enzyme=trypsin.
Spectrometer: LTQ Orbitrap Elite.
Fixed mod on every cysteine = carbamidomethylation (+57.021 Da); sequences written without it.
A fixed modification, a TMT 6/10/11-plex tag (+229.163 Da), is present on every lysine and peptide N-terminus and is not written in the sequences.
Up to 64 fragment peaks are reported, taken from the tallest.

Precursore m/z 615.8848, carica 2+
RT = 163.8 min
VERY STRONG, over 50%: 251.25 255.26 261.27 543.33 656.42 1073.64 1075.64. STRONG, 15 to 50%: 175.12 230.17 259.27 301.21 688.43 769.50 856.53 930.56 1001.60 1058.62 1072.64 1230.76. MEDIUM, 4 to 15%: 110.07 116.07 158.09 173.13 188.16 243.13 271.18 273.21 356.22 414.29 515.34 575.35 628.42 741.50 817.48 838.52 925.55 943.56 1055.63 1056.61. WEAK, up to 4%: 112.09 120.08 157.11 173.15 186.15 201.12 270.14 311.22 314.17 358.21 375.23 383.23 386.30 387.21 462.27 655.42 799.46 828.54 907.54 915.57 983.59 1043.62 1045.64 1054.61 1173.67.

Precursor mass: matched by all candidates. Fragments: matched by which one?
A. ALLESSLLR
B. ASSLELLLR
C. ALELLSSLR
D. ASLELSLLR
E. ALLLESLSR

ALELLSSLR (C). Ion types: b and y; matched: 8 for A, 4 for B, 14 for C, 4 for D and 9 for E.

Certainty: secure, 99%
Fragment annotation:
m/z 656.42: b4
m/z 543.33: b3
m/z 175.12: y1
m/z 230.17: tag ion
m/z 930.56: y8
m/z 769.50: b5
m/z 688.43: y6
m/z 856.53: b6
m/z 301.21: b1
m/z 1230.76: p
m/z 925.55: b7-H2O
m/z 817.48: y7
m/z 838.52: b6-H2O
m/z 273.21: a1
m/z 414.29: b2
m/z 271.18: y2-NH3
m/z 628.42: a4
m/z 158.09: y1-NH3
m/z 943.56: b7
m/z 741.50: a5
m/z 356.22: internal-LEL
m/z 575.35: y5
m/z 515.34: a3
m/z 358.21: y3-NH3
m/z 915.57: a7
m/z 112.09: R-NH3 immonium
m/z 386.30: a2
m/z 375.23: y3
m/z 462.27: y4
m/z 799.46: y7-H2O
m/z 828.54: a6
m/z 157.11: y1-H2O